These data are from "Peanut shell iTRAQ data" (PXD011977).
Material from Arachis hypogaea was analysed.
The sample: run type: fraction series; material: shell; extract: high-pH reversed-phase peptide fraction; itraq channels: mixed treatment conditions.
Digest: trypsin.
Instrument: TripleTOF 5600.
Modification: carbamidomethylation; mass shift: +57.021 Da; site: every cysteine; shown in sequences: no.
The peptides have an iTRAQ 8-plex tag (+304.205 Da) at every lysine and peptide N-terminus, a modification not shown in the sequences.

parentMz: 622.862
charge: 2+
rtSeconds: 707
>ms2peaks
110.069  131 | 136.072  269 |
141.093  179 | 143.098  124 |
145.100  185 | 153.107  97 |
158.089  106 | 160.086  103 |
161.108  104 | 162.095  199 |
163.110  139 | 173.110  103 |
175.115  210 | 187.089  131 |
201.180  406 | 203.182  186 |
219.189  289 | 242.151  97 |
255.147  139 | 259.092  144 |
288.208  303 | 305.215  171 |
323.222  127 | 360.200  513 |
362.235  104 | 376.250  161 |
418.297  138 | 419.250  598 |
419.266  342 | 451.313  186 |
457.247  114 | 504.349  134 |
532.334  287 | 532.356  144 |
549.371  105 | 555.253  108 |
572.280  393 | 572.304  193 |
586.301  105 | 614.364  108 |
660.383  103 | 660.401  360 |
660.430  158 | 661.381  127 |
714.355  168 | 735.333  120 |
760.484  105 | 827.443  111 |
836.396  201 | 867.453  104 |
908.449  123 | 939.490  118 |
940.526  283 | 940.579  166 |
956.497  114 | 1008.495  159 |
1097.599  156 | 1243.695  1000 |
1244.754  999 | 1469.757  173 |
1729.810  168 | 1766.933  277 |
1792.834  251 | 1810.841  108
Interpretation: LLQEANPR
Certainty: 90%
Formula: C47[13C]7H93N16[15N]O16 | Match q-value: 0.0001 | Order taken from the database: A5-R8
What each peak is: y4 at 457.247; y5 at 586.301; y6 at 714.355; y7 at 827.443; b1 at 418.297; y2-NH3 at 255.147; precursor-NH3^2 at 614.364; intact tag at 305.215